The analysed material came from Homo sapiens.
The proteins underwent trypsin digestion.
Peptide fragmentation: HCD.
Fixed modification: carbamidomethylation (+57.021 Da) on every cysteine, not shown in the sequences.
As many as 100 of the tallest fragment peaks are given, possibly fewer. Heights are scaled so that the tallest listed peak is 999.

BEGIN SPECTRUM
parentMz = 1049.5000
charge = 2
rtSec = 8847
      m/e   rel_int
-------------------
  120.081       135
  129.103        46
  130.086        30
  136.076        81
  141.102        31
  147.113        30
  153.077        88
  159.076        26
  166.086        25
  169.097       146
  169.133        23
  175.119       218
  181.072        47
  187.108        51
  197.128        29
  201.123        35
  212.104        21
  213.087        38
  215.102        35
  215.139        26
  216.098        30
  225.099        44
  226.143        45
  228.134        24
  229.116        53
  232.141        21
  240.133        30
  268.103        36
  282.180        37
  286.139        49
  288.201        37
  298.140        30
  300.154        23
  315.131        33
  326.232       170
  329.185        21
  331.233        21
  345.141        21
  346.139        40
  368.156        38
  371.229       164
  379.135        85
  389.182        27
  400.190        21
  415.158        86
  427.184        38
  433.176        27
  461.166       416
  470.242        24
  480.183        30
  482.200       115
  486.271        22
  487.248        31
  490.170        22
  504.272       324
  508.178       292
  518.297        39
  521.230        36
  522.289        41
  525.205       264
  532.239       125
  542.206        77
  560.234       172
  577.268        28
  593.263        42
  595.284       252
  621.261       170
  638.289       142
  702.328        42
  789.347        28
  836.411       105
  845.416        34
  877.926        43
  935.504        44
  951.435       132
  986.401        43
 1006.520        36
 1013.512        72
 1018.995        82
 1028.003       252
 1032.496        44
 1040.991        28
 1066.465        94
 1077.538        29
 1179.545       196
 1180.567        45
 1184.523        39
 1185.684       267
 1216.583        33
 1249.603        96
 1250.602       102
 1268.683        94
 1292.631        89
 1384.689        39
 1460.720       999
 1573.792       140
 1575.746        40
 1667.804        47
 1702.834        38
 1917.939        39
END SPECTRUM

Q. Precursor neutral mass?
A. Neutral mass = 2 × (m/z − 1.00728) = 2096.985 Da.

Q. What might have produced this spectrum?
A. [+43.0058]-HSQELPAILDDTTLSGSDR - 99%

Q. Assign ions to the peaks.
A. 153.08 [a1], 175.12 [y1], 181.07 [b1], 268.10 [b2], 282.18 [int(LPA)], 345.14 [int(SQE)], 379.14 [b3-NH3], 508.18 [b4-NH3], 521.23 [y5], 525.21 [b4], 621.26 [b5-NH3], 638.29 [b5], 789.35 [b7-NH3], 836.41 [y8], 951.44 [y9], 1040.99 [precursor-NH3++], 1066.47 [y10], 1179.55 [y11], 1292.63 [y12], 1460.72 [y14], 1573.79 [y15], 1702.83 [y16], 1917.94 [y18]

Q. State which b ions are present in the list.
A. b1, b2, b4 and b5.

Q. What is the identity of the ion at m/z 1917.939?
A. The ion y18 accounts for m/z 1917.939: the last 18 residues (SQELPAILDDTTLSGSDR), charge 1+.

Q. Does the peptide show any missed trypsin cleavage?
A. Count: 0.

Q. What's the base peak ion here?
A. m/z 1460.720 = y14; the last 14 residues (PAILDDTTLSGSDR), charge 1+.